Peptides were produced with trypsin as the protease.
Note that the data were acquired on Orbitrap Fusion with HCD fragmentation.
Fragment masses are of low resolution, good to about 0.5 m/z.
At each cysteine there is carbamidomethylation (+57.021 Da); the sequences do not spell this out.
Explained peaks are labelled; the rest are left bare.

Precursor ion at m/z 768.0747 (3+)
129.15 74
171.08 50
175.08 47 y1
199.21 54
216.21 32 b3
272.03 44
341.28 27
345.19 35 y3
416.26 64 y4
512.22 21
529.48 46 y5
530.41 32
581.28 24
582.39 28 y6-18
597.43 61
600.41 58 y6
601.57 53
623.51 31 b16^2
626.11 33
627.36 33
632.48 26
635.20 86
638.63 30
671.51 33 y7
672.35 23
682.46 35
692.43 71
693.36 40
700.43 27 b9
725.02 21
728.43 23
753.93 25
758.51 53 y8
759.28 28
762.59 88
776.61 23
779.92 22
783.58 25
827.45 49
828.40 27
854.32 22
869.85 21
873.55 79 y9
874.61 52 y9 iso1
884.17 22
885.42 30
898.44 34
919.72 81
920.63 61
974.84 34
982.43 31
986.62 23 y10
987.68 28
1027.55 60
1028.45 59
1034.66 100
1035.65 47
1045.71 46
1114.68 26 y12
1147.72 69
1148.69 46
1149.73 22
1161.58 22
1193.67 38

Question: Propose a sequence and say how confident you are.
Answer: SGAVSGAAVTGSSGVGAIDSAALAAVR, 99%

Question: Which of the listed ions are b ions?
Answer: b3, b9 and b16.

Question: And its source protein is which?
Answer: TonB family protein (KEC54_09275, A0AAX3WMB3), residues 313 to 339; it is shared, with other genes numbering 1.